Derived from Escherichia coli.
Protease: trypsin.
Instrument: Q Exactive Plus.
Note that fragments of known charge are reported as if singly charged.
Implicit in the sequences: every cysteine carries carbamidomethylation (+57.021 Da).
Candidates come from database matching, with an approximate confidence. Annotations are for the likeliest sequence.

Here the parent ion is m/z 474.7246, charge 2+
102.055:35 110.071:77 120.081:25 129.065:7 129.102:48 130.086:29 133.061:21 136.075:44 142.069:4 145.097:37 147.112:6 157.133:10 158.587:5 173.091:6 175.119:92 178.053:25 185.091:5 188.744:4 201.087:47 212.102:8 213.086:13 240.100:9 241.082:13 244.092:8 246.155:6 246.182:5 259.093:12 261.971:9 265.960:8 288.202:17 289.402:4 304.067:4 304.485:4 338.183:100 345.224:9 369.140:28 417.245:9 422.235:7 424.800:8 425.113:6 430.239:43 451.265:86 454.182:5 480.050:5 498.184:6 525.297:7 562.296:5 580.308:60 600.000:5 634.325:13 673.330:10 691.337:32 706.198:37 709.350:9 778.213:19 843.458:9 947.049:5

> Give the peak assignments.
175.12  y1
338.18  y2
451.27  y3
580.31  y4
709.35  y5
240.10  b3
369.14  b4
498.18  b5
562.30  y4-H2O
691.34  y5-H2O
212.10  a3
129.07  int. GA
173.09  int. AE-CO
201.09  int. AE
241.08  int. EE-H2O
259.09  int. EE
102.06  E immonium
136.08  Y immonium

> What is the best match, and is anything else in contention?
(-17.03)-QGAEEIYR (prob. 99%)

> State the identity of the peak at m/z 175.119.
m/z 175.119 is y1: the last residue (R), charge 1+.

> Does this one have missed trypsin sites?
No.

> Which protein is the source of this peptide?
Methyl-accepting chemotaxis protein III (trg, P05704), residues 280 to 287.